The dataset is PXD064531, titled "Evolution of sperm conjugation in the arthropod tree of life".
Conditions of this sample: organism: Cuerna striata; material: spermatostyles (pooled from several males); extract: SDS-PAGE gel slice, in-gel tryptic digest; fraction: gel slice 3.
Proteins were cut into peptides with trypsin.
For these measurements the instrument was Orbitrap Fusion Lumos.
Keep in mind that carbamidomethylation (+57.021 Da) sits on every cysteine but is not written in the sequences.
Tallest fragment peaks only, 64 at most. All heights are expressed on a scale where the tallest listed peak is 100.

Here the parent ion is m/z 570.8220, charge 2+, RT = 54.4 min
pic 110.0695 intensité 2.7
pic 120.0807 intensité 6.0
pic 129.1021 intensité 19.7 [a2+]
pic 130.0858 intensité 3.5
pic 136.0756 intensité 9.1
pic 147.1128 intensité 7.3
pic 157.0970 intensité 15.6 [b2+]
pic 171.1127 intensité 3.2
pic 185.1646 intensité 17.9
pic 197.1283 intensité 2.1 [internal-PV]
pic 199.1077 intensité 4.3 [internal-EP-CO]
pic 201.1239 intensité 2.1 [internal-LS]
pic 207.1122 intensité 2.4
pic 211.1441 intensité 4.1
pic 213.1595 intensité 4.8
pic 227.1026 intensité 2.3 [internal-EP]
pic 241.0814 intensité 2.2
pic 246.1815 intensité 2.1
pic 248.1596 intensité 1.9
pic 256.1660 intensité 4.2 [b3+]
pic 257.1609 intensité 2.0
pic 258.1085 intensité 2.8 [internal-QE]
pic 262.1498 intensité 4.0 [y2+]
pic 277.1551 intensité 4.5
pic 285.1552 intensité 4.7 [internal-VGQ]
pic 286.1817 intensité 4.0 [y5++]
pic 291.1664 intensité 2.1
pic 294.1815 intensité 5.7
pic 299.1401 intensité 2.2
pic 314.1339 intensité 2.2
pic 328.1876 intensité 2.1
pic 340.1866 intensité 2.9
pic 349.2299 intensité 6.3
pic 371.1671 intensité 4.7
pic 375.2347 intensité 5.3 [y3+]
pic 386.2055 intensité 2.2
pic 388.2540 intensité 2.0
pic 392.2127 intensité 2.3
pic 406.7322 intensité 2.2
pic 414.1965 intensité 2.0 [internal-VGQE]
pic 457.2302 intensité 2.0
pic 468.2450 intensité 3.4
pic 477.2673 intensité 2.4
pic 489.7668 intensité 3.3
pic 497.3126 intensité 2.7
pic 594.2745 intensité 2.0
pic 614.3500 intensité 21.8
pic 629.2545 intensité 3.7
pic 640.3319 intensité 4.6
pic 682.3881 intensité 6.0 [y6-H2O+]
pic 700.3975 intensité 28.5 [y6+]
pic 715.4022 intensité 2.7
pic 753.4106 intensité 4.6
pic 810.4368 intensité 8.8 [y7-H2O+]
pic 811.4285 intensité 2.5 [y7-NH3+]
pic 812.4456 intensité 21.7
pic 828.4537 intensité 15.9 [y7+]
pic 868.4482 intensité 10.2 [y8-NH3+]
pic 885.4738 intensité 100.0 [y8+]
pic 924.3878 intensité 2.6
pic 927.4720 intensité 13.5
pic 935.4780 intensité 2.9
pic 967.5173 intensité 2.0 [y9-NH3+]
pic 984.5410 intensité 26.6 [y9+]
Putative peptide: GVVGQEPVLSR, 99%
Mods: none; Chemical formula: C49H85N15O16; Precursor mass error: -0.4 ppm; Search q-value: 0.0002; Residues the ladder does not order: G1-V2, P7-V8, S10-R11
Probably co-isolated: LVDPTPEIQK, 2+, precursor 570.32. Ions: y1+ at 147.11, b2+ at 213.16, b3+ at 328.19, y3+ at 388.25, y5+ at 614.35, y6+ at 715.40, y7+ at 812.45, y8+ at 927.47